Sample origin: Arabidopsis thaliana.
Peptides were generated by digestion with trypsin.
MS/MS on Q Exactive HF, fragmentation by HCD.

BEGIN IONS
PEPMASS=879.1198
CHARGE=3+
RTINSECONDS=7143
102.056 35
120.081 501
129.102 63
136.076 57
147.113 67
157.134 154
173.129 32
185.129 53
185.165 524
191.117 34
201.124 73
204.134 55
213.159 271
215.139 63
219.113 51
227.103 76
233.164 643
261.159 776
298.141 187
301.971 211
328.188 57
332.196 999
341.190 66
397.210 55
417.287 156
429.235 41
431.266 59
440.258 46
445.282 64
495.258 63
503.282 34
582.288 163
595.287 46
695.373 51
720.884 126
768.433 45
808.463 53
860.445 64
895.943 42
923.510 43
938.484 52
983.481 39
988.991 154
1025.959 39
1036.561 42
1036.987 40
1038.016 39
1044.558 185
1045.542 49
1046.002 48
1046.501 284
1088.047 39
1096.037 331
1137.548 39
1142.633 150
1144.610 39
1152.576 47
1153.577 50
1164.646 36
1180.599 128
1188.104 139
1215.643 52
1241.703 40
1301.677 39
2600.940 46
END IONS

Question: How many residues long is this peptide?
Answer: 23 residues long.

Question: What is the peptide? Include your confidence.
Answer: LFAIVDSVTEMQHQIDILSYGQK
Match probability: 99%
Lower-ranked matches: none

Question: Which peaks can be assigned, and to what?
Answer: imm(E) at 102.056, imm(F) at 120.081, y(1)-H2O at 129.102, imm(Y) at 136.076, y(1) at 147.113, internal-AI-CO at 157.134, internal-VT-CO at 173.129, internal-AI at 185.129, internal-IV-CO at 185.165, internal-FA-CO at 191.117, internal-VT at 201.124, internal-IV at 213.159, internal-FA at 219.113, a(2) at 233.164, b(2) at 261.159, internal-IVD at 328.188, b(3) at 332.196, a(4) at 417.287, internal-DILS at 429.235, internal-FAIV at 431.266, b(4) at 445.282, y(4) at 495.258, y(5) at 582.288, y(6) at 695.373, y(7) at 808.463, y(15)++ at 895.943, y(17)++ at 988.991, y(9) at 1036.561, y(18)++ at 1046.501, y(19)++ at 1096.037, b(20)++ at 1152.576, y(10) at 1164.646, y(21)++ at 1188.104, y(11) at 1301.677